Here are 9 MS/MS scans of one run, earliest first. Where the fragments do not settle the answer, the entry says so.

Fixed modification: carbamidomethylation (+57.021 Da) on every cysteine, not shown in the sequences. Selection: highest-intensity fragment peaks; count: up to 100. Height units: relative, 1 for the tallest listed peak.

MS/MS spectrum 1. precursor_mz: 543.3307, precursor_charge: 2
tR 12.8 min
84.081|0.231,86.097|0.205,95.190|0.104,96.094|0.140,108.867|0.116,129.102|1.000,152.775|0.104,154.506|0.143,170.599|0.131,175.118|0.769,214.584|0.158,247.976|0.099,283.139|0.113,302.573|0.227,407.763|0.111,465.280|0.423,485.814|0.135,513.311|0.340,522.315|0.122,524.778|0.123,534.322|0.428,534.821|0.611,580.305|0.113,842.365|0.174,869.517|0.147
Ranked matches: no reliable match

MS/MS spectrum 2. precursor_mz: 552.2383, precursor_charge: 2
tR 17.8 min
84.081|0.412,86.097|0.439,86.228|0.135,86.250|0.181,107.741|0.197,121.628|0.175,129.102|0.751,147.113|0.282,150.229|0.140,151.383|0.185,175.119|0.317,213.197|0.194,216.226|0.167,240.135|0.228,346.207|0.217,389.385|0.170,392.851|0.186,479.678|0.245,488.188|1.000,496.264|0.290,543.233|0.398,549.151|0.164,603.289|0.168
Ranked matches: no confident match

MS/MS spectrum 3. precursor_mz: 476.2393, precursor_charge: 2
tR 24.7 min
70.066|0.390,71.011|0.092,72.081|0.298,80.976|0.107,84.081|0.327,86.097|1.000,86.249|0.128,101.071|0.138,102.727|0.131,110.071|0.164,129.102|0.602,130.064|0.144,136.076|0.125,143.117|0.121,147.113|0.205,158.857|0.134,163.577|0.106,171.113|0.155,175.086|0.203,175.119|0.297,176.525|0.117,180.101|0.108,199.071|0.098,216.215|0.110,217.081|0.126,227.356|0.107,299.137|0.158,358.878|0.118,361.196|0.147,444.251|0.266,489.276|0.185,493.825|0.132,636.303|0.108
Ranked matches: no confident match

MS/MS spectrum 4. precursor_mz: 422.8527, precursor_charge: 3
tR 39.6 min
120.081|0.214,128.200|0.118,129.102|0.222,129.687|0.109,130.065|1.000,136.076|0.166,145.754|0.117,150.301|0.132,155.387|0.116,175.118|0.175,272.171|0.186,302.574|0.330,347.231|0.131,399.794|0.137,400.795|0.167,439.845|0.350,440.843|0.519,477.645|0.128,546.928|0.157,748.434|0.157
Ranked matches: not identified

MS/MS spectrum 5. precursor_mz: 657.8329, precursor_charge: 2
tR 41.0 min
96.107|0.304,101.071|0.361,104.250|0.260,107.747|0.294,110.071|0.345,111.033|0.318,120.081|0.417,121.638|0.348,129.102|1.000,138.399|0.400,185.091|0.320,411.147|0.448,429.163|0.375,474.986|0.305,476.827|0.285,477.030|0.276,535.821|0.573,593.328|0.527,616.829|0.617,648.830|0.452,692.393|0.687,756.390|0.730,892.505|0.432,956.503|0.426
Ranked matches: no peptide assigned

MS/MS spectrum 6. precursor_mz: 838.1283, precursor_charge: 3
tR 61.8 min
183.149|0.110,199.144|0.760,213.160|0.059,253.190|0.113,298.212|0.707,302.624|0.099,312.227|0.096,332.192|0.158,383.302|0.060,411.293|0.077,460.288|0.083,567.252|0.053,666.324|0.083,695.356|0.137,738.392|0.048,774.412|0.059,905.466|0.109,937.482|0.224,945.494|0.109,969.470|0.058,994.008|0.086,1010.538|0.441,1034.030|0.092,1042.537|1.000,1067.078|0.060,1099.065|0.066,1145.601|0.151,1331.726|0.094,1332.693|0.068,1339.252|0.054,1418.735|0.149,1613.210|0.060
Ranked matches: no reliable match

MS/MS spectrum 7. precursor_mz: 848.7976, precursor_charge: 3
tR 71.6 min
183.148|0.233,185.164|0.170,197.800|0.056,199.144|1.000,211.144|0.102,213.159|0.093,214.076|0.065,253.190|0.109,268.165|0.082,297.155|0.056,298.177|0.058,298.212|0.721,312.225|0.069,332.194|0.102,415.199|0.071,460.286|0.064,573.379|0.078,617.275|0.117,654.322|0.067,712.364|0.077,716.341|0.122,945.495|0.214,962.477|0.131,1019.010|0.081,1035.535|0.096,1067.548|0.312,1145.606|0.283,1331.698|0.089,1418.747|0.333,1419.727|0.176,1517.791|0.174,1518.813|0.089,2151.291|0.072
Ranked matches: no peptide assigned

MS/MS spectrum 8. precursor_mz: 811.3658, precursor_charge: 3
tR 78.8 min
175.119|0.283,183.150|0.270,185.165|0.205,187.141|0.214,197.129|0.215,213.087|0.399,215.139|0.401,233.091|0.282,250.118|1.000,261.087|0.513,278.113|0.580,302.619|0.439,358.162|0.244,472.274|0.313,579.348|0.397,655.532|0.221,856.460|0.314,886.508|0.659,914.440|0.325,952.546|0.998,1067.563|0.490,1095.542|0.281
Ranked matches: not identified

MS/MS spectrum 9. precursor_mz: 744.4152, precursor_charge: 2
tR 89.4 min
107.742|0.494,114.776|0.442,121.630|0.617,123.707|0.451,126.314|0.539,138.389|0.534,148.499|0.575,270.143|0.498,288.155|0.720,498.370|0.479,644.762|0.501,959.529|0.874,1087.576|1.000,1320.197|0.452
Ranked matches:
1. SSLLQSLLGDLWR (confidence 0.90)
Stretches of unproven order: S1-L3, S6-R13
What each peak is: 270.143 is b(3)-H2O, 288.155 is b(3), 959.529 is y(8), 1087.576 is y(9)

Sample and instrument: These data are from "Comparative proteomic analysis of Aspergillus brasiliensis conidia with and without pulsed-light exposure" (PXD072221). The sample analysed here came from Aspergillus brasiliensis CBS 101740. Sample conditions: strain: CBS 101740; material: conidia; treatment: untreated control; dose: 0 J/cm2. Peptides were produced with trypsin as the protease. Instrument: Q Exactive HF.